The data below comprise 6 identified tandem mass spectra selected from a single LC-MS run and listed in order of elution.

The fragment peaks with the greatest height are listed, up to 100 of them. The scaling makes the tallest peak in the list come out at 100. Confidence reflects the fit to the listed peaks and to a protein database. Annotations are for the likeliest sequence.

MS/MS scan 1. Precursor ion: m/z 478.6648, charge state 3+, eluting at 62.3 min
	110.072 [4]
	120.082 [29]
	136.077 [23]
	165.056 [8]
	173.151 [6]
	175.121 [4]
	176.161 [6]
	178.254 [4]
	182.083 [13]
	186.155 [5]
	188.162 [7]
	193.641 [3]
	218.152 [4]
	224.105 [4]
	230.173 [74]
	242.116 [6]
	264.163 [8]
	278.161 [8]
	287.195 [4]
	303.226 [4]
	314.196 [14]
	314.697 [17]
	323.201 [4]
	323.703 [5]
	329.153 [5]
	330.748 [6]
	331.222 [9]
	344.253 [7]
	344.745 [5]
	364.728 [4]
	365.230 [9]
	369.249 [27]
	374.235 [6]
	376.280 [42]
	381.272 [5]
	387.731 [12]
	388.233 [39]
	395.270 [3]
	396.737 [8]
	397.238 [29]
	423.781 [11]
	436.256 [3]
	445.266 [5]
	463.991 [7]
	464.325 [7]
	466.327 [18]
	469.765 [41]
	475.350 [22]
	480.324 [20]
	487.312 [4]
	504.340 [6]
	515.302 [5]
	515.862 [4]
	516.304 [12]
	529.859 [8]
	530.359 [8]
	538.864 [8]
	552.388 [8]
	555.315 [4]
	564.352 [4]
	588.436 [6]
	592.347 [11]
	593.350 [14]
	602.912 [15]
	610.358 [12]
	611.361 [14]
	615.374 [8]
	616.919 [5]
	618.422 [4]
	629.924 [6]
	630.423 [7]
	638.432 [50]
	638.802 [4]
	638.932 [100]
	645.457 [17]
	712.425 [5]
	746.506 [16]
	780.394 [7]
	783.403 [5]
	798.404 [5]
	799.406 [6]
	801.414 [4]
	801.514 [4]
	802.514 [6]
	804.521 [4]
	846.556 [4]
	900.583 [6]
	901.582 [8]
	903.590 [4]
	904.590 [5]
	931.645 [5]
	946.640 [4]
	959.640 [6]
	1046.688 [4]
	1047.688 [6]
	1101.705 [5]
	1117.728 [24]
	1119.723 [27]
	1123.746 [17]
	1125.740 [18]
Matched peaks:
376.280 y1 +K[TMT6plex]
475.350 y2 +V
588.436 y3 +L
645.457 y4 +G
746.506 y5 +T
552.388 y6(2+) +K[TMT6plex]
331.222 b1 +[TMT6plex]-T
344.745 b2(2+) +K[TMT6plex]
395.270 b3(2+) +T
846.556 b4 +G
423.781 b4(2+)
959.640 b5 +L
480.324 b5(2+)
529.859 b6(2+) +V
303.226 a1
931.645 a5
230.173 intact tag
530.359 b6(2+)+i
Best match: [TMT6plex]-TK[TMT6plex]TGLVK[TMT6plex]
Reliability: secure
Chemical formula: C57[13C]12H123N12[15N]3O16 | Precursor mass error: +9.7 ppm | Cleavages seen: 6 of 6 | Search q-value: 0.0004

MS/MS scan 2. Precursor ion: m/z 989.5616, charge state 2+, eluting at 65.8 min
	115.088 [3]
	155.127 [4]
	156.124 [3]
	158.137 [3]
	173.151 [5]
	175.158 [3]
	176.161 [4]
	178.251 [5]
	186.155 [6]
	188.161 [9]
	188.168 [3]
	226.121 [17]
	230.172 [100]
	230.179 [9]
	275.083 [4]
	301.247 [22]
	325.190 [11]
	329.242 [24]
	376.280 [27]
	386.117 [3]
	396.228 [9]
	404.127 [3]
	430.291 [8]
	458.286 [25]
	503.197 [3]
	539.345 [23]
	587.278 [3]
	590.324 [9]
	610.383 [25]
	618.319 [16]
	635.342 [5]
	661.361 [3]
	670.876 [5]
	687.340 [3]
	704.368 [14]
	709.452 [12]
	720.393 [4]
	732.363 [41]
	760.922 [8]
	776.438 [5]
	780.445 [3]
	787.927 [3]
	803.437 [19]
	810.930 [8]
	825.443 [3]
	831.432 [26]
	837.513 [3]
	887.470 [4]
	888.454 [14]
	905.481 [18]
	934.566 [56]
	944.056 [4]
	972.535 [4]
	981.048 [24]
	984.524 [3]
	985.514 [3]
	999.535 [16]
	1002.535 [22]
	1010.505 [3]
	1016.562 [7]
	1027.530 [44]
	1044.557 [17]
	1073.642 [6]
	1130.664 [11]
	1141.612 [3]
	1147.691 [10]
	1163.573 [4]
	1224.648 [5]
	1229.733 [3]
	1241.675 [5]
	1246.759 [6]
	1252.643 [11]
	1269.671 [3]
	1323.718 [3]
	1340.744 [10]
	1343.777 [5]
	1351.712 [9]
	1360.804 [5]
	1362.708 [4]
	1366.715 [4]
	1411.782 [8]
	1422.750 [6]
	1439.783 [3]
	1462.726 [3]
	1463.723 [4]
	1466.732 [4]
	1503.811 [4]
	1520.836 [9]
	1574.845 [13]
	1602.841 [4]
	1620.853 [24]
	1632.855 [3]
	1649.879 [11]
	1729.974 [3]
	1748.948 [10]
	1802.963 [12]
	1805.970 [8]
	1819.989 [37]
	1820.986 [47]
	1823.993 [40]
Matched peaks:
376.280 y1 +K[TMT6plex]
539.345 y2 +Y
610.383 y3 +A
709.452 y4 +V
837.513 y5 +Q
934.566 y6 +P
1147.691 y8 +GR
1246.759 y9 +V
1360.804 y10 +N
1520.836 y11 +C[Carbamidomethyl]
760.922 y11(2+)
1649.879 y12 +E
825.443 y12(2+)
329.242 b1 +[TMT6plex]-V
458.286 b2 +E
618.319 b3 +C[Carbamidomethyl]
732.363 b4 +N
831.432 b5 +V
888.454 b6 +G
1044.557 b7 +R
1141.612 b8 +P
1269.671 b9 +Q
635.342 b9(2+)
1439.783 b11 +VA
720.393 b11(2+)
1602.841 b12 +Y
1073.642 y7-NH3
1130.664 y8-NH3
1229.733 y9-NH3
1343.777 y10-NH3
1503.811 y11-NH3
1632.855 y12-NH3
1027.530 b7-NH3
1252.643 b9-NH3
1351.712 b10-NH3
1422.750 b11-NH3
301.247 a1
430.291 a2
590.324 a3
704.368 a4
803.437 a5
1016.562 a7
1241.675 a9
1411.782 a11
1574.845 a12
981.048 parent-NH3(2+)
226.121 int. PQ
275.083 int. C[Carbamidomethyl]N
325.190 int. PQV
386.117 int. EC[Carbamidomethyl]N-H2O
396.228 int. PQVA
404.127 int. EC[Carbamidomethyl]N
503.197 int. EC[Carbamidomethyl]NV
230.172 intact tag
Best match: [TMT6plex]-VEC[Carbamidomethyl]NVGRPQVAYK[TMT6plex]
Reliability: secure
Chemical formula: C81[13C]8H146N22[15N]2O24S | Precursor mass error: +10.9 ppm | Cleavages seen: 12 of 12 | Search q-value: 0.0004

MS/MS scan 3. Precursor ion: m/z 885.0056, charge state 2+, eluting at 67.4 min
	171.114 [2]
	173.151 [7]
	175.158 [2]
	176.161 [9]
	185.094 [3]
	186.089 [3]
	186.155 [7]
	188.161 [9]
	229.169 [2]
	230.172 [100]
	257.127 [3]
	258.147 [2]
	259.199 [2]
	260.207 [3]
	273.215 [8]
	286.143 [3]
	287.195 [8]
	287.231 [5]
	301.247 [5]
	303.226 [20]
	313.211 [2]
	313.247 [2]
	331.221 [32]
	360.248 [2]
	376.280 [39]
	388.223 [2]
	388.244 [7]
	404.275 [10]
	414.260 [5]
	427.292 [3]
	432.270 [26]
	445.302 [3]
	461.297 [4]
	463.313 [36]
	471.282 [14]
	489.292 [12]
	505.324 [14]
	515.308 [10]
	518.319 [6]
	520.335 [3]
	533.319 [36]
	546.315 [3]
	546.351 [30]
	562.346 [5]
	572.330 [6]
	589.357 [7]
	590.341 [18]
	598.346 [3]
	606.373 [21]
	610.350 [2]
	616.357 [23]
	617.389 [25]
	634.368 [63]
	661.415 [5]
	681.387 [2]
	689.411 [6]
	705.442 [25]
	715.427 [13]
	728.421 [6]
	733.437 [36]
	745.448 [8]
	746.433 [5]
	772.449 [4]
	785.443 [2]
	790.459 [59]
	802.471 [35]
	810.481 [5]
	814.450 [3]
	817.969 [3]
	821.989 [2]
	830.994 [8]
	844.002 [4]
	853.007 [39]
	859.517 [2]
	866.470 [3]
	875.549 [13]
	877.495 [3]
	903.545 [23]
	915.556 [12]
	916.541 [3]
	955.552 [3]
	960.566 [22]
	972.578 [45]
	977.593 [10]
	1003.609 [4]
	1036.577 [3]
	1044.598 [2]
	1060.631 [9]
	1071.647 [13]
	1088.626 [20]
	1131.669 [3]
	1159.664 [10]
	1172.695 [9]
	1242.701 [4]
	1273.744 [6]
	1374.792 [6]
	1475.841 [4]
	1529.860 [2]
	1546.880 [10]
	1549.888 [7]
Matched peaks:
376.280 y1 +K[TMT6plex]
463.313 y2 +S
610.350 y3 +M[Oxidation]
681.387 y4 +A
866.470 y6 +GQ
1036.577 y8 +GL
331.221 b1 +[TMT6plex]-T
432.270 b2 +T
533.319 b3 +T
634.368 b4 +T
733.437 b5 +V
790.459 b6 +G
903.545 b7 +L
960.566 b8 +G
1088.626 b9 +Q
1159.664 b10 +A
445.302 y2-H2O
546.351 y3-CH4SO
617.389 y4-CH4SO
745.448 y5-CH4SO
802.471 y6-CH4SO
915.556 y7-CH4SO
972.578 y8-CH4SO
1071.647 y9-CH4SO
1172.695 y10-CH4SO
1273.744 y11-CH4SO
1374.792 y12-CH4SO
414.260 b2-H2O
515.308 b3-H2O
616.357 b4-H2O
715.427 b5-H2O
772.449 b6-H2O
1242.701 b11-CH4SO
303.226 a1
404.275 a2
505.324 a3
606.373 a4
705.442 a5
875.549 a7
1060.631 a9
1131.669 a10
853.007 parent-CH4SO(2+)
171.114 int. GL
186.089 int. GQ
257.127 int. GQA
258.147 int. TVG
230.172 intact tag
Best match: [TMT6plex]-TTTTVGLGQAM[Oxidation]SK[TMT6plex]
Reliability: secure
Chemical formula: C69[13C]8H135N17[15N]2O25S | Precursor mass error: +9.0 ppm | Cleavages seen: 12 of 12 | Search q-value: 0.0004

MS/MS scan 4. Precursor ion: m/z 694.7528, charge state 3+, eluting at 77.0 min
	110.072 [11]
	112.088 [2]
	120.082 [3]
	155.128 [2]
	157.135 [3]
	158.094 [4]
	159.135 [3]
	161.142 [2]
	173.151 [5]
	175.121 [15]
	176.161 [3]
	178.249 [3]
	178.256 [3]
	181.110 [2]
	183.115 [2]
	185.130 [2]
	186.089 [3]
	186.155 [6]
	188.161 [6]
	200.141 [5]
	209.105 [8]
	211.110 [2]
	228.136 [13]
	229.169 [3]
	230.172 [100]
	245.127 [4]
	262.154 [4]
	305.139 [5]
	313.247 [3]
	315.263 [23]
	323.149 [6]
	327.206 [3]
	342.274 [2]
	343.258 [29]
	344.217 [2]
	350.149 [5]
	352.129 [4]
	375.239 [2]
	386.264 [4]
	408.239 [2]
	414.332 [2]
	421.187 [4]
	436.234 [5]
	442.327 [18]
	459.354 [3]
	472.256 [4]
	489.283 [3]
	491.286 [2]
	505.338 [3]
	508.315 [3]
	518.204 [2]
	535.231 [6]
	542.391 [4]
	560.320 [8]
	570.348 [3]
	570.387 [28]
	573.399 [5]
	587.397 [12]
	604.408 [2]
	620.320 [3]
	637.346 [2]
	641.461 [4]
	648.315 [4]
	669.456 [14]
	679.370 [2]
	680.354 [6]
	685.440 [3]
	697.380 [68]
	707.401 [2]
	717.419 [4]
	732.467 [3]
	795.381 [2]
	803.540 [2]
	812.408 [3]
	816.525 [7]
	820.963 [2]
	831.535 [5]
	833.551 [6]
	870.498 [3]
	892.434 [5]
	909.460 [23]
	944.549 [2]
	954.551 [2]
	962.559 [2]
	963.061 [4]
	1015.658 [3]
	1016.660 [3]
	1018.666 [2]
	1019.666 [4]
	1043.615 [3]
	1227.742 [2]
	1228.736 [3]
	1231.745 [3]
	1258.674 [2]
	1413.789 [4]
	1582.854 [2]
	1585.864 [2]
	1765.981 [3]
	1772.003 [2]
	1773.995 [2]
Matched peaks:
175.121 y1 +R
262.154 y2 +S
375.239 y3 +I
489.283 y4 +N
560.320 y5 +A
697.380 y6 +H
812.408 y7 +D
909.460 y8 +P
1413.789 y10 +FK[TMT6plex]
707.401 y10(2+)
820.963 y12(2+) +QV
870.498 y13(2+) +V
343.258 b1 +[TMT6plex]-I
442.327 b2 +V
570.387 b3 +Q
669.456 b4 +V
816.525 b5 +F
587.397 b6(2+) +K[TMT6plex]
158.094 y1-NH3
245.127 y2-NH3
472.256 y4-NH3
679.370 y6-H2O
680.354 y6-NH3
795.381 y7-NH3
892.434 y8-NH3
315.263 a1
414.332 a2
542.391 a3
641.461 a4
181.110 int. HA-CO
186.089 int. AN
200.141 int. VQ-CO
209.105 int. HA
228.136 int. VQ
323.149 int. HAN
327.206 int. VQV
350.149 int. PDH
421.187 int. PDHA
436.234 int. HANI
505.338 int. FK[TMT6plex]
535.231 int. PDHAN
570.348 int. K[TMT6plex]PD
604.408 int. VFK[TMT6plex]
648.315 int. PDHANI
717.419 int. FK[TMT6plex]PD
732.467 int. QVFK[TMT6plex]
110.072 H immonium
112.088 R-NH3 immonium
120.082 F immonium
230.172 intact tag
Best match: [TMT6plex]-IVQVFK[TMT6plex]PDHANISR
Reliability: secure
Chemical formula: C89[13C]8H158N24[15N]2O24 | Precursor mass error: +10.3 ppm | Cleavages seen: 13 of 13 | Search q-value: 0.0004

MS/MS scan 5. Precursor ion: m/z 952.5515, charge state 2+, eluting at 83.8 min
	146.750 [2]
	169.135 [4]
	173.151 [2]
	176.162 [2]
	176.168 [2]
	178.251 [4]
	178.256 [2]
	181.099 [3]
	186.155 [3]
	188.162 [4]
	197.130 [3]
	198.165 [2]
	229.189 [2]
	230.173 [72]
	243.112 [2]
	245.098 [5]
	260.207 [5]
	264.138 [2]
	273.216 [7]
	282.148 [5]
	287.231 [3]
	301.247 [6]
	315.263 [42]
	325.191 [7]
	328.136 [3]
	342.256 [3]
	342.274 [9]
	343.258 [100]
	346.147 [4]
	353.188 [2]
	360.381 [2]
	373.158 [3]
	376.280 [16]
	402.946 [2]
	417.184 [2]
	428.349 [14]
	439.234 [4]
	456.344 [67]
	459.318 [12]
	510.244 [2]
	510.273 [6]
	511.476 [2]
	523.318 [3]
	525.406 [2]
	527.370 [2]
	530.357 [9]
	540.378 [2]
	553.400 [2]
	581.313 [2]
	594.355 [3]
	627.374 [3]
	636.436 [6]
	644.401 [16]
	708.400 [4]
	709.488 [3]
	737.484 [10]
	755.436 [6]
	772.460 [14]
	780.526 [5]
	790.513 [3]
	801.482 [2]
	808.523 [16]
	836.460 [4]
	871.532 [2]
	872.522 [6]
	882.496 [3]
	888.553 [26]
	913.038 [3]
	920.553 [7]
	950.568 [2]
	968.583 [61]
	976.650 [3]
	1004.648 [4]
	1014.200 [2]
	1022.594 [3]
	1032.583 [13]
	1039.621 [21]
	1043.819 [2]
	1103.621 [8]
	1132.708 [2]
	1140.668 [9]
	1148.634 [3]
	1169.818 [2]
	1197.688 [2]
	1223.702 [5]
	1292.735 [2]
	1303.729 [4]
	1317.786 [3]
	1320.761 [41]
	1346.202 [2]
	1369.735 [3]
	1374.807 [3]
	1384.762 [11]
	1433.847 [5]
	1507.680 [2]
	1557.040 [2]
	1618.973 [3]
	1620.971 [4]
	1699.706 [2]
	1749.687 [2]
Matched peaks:
376.280 y1 +K[TMT6plex]
523.318 y2 +M[Oxidation]
594.355 y3 +A
708.400 y4 +N
836.460 y5 +Q
1032.583 y7 +PV
1103.621 y8 +A
343.258 b1 +[TMT6plex]-L
456.344 b2 +L
553.400 b3 +P
801.482 b5 +M[Oxidation]T
872.522 b6 +A
459.318 y2-CH4SO
530.357 y3-CH4SO
644.401 y4-CH4SO
772.460 y5-CH4SO
871.532 y6-CH4SO
968.583 y7-CH4SO
1039.621 y8-CH4SO
1140.668 y9-CH4SO
1384.762 y11-CH4SO
636.436 b4-CH4SO
737.484 b5-CH4SO
808.523 b6-CH4SO
1004.648 b8-CH4SO
1132.708 b9-CH4SO
1292.735 b10-H2O
1317.786 b11-CH4SO
315.263 a1
428.349 a2
525.406 a3
920.553 parent-CH4SO(2+)
325.191 int. PVQ
328.136 int. PM[Oxidation]T-H2O
346.147 int. PM[Oxidation]T
417.184 int. PM[Oxidation]TA
439.234 int. PVQN
510.273 int. PVQNA
230.173 intact tag
Best match: [TMT6plex]-LLPM[Oxidation]TAPVQNAM[Oxidation]K[TMT6plex]
Reliability: secure
Chemical formula: C78[13C]8H148N18[15N]2O23S2 | Precursor mass error: +10.9 ppm | Cleavages seen: 10 of 12 | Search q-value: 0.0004

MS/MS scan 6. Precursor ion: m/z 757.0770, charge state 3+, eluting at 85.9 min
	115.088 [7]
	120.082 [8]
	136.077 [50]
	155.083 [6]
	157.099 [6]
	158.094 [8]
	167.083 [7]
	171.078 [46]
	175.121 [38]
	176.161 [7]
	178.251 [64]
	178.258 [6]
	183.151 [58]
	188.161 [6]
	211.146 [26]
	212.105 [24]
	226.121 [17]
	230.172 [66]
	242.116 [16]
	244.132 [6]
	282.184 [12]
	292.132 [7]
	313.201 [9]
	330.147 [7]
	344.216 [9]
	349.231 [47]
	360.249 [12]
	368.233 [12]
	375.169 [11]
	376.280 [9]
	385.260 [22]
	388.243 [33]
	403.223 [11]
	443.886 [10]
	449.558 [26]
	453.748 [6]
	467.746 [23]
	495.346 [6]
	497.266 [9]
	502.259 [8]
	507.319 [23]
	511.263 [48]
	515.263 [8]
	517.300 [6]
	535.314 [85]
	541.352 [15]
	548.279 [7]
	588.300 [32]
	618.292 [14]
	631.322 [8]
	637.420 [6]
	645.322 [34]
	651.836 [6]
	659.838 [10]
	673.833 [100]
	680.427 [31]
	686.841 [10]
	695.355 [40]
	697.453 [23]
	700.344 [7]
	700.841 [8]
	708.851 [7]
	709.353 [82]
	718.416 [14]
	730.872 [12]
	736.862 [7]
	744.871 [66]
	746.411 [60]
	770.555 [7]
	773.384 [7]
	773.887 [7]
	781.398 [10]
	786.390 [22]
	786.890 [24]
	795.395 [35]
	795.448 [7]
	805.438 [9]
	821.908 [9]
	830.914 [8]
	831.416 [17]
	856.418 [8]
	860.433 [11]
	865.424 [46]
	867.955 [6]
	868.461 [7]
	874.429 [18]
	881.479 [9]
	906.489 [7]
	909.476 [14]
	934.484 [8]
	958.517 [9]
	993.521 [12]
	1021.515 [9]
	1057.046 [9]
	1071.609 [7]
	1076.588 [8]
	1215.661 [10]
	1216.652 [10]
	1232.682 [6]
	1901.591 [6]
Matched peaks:
175.121 y1 +R
385.260 y3 +PL
697.453 y6 +GVR
349.231 y6(2+)
1232.682 y11
867.955 y15(2+)
388.243 b2 +[TMT6plex]-GT
535.314 b3 +F
746.411 b5 +PN
909.476 b6 +Y
158.094 y1-NH3
368.233 y3-NH3
680.427 y6-NH3
795.448 y7-NH3
958.517 y8-NH3
1071.609 y9-NH3
1215.661 y11-NH3
517.300 b3-H2O
360.249 a2
507.319 a3
718.416 a5
881.479 a6
313.201 int. GVR
375.169 int. PNY
120.082 F immonium
136.077 Y immonium
230.172 intact tag
868.461 y15(2+)+i
Best match: [TMT6plex]-GTFPNYQGSIYDGVRPLR
Reliability: secure
Chemical formula: C100[13C]4H158N27[15N]O29 | Precursor mass error: +10.5 ppm | Cleavages seen: 8 of 17 | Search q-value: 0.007

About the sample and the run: The sample material stems from Desulfitobacterium hafniense DCB-2. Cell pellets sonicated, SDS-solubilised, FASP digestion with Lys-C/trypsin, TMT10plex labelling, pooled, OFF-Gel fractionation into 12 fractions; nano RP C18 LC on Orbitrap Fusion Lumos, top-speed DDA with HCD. Conditions of this sample: strain: DCB-2; material: cells; extract: OFF-Gel peptide fraction; fraction: 12. Digestion protease: trypsin. Instrument: Orbitrap Fusion Lumos, HCD.